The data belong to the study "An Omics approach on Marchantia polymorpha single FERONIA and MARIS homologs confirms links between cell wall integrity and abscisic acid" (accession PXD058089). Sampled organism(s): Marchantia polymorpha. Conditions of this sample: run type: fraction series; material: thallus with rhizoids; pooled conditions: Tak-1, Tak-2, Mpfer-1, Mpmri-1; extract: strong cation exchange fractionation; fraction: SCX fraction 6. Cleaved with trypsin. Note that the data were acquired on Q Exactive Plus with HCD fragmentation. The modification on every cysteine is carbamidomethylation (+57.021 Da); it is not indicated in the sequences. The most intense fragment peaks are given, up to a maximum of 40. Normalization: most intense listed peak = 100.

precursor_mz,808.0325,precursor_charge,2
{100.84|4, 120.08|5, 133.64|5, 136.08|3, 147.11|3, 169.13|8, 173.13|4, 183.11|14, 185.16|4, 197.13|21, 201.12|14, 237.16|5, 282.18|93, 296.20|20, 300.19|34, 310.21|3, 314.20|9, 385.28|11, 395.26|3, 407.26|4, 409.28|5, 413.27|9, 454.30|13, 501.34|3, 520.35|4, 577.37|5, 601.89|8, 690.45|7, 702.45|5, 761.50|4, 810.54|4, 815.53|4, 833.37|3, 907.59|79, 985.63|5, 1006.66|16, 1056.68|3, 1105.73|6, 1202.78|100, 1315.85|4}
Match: VTVLPVVPPIVLGIAK, probability 99%
PTMs: none; Formula: C79H139N17O18; Calculated mass: 1614.0484 Da; Mass error: +1.3 ppm; Share of listed intensity explained: 91%; Bond coverage: 9 of 15; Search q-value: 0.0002; From protein: 4-coumarate--CoA ligase (AXG93_1953s1040, A0A176VST6); Taxon: Marchantia polymorpha
Annotation:
147.11	y1
169.13	int. PV-CO
173.13	a2
183.11	b2-H2O
197.13	int. PV
201.12	b2
282.18	b3-H2O
296.20	int. PVV
300.19	b3
310.21	int. VLP
314.20	y3-NH3
385.28	a4
395.26	b4-H2O
407.26	int. VPPI
409.28	int. VLPV
413.27	b4
454.30	y9++
501.34	y5
520.35	int. PPIVL
577.37	int. PPIVLG
601.89	y12++
690.45	b7-H2O
810.54	y8
907.59	y9
1006.66	y10
1105.73	y11
1202.78	y12
1315.85	y13